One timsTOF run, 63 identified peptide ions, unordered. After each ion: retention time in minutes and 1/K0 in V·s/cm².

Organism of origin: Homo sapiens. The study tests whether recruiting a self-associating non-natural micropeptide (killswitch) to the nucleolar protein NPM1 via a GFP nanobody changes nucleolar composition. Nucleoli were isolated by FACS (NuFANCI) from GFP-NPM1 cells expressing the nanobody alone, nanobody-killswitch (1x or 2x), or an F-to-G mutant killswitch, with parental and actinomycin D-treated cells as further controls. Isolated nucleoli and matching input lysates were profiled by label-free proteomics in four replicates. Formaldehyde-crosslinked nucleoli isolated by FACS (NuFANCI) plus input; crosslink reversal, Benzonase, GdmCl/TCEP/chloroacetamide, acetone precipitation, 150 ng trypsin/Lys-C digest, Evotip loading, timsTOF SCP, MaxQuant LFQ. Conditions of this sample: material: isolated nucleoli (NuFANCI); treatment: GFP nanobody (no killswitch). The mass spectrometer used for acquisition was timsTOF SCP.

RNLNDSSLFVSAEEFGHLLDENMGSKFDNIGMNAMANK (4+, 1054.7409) RT 60.7 min; 1/K0 = 1.158
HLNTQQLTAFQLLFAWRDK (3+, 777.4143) RT 55.7 min; 1/K0 = 1.018
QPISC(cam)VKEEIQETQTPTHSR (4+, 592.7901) RT 25.6 min; 1/K0 = 0.875
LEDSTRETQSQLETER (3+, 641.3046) RT 16.9 min; 1/K0 = 0.828
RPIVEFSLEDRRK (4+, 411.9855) RT 26.3 min; 1/K0 = 0.676
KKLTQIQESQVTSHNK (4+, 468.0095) RT 12.7 min; 1/K0 = 0.760
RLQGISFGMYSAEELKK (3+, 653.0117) RT 36.6 min; 1/K0 = 0.932
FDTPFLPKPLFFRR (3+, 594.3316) RT 48.4 min; 1/K0 = 0.806
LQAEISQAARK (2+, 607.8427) RT 15.5 min; 1/K0 = 0.938
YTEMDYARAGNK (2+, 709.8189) RT 16.2 min; 1/K0 = 1.009
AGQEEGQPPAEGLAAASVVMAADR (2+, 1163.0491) RT 43.6 min; 1/K0 = 1.271
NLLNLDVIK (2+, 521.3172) RT 45.3 min; 1/K0 = 0.845
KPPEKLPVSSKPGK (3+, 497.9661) RT 12.7 min; 1/K0 = 0.777
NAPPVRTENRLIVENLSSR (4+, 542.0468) RT 29.0 min; 1/K0 = 0.840
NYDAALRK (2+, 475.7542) RT 13.3 min; 1/K0 = 0.817
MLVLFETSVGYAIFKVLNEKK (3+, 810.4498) RT 62.6 min; 1/K0 = 0.970
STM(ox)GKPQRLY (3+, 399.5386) RT 14.0 min; 1/K0 = 0.735
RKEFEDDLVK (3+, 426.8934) RT 18.7 min; 1/K0 = 0.765
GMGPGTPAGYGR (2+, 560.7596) RT 18.2 min; 1/K0 = 0.873
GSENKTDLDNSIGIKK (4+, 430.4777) RT 18.6 min; 1/K0 = 0.726
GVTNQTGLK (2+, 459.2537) RT 13.6 min; 1/K0 = 0.787
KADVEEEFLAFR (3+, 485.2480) RT 40.4 min; 1/K0 = 0.778
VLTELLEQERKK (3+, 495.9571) RT 27.5 min; 1/K0 = 0.772
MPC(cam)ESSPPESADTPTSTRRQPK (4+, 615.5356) RT 15.2 min; 1/K0 = 0.842
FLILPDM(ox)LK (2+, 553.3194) RT 46.5 min; 1/K0 = 0.882
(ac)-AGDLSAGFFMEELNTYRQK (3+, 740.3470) RT 57.7 min; 1/K0 = 0.967
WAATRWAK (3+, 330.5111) RT 20.6 min; 1/K0 = 0.662
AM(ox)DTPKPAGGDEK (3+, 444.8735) RT 11.0 min; 1/K0 = 0.754
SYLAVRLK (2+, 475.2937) RT 26.3 min; 1/K0 = 0.832
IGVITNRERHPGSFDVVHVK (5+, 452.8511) RT 26.0 min; 1/K0 = 0.762
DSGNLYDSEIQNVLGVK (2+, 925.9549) RT 48.6 min; 1/K0 = 1.134
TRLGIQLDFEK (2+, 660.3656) RT 37.3 min; 1/K0 = 0.973
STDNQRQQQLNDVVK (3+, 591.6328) RT 17.4 min; 1/K0 = 0.819
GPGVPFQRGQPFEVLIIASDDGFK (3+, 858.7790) RT 56.4 min; 1/K0 = 0.997
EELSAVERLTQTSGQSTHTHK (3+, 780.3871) RT 26.0 min; 1/K0 = 1.032
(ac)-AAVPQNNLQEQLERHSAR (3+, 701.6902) RT 30.7 min; 1/K0 = 0.898
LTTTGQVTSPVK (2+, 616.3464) RT 21.0 min; 1/K0 = 0.949
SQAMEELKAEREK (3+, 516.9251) RT 15.1 min; 1/K0 = 0.789
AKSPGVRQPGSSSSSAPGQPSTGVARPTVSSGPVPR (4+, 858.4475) RT 21.0 min; 1/K0 = 1.064
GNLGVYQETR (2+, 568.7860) RT 19.4 min; 1/K0 = 0.890
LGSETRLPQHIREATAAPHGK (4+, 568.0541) RT 18.5 min; 1/K0 = 0.825
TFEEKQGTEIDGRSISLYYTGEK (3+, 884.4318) RT 33.7 min; 1/K0 = 0.996
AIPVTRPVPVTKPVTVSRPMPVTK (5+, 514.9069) RT 30.0 min; 1/K0 = 0.881
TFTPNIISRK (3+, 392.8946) RT 26.4 min; 1/K0 = 0.685
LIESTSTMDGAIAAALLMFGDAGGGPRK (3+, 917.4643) RT 62.9 min; 1/K0 = 1.176
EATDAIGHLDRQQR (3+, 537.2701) RT 17.6 min; 1/K0 = 0.810
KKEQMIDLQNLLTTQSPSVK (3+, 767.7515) RT 42.2 min; 1/K0 = 0.963
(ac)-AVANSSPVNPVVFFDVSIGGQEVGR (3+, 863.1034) RT 63.2 min; 1/K0 = 1.109
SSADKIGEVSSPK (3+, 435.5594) RT 15.1 min; 1/K0 = 0.797
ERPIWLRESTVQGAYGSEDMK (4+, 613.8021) RT 33.1 min; 1/K0 = 0.898
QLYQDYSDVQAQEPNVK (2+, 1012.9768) RT 29.1 min; 1/K0 = 1.159
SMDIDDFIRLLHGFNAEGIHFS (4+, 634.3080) RT 62.8 min; 1/K0 = 0.894
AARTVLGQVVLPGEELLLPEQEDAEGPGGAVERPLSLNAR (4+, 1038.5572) RT 54.1 min; 1/K0 = 1.161
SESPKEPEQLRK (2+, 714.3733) RT 12.0 min; 1/K0 = 0.973
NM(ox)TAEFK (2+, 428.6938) RT 19.1 min; 1/K0 = 0.755
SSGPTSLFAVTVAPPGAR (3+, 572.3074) RT 45.4 min; 1/K0 = 0.877
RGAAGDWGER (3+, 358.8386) RT 13.1 min; 1/K0 = 0.647
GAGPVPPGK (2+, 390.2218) RT 12.5 min; 1/K0 = 0.704
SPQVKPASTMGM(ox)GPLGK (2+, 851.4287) RT 22.5 min; 1/K0 = 1.079
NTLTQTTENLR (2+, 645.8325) RT 23.5 min; 1/K0 = 0.943
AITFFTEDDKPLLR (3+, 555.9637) RT 43.3 min; 1/K0 = 0.859
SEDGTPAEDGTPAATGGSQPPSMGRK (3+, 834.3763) RT 18.2 min; 1/K0 = 0.915
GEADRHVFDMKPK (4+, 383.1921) RT 17.2 min; 1/K0 = 0.701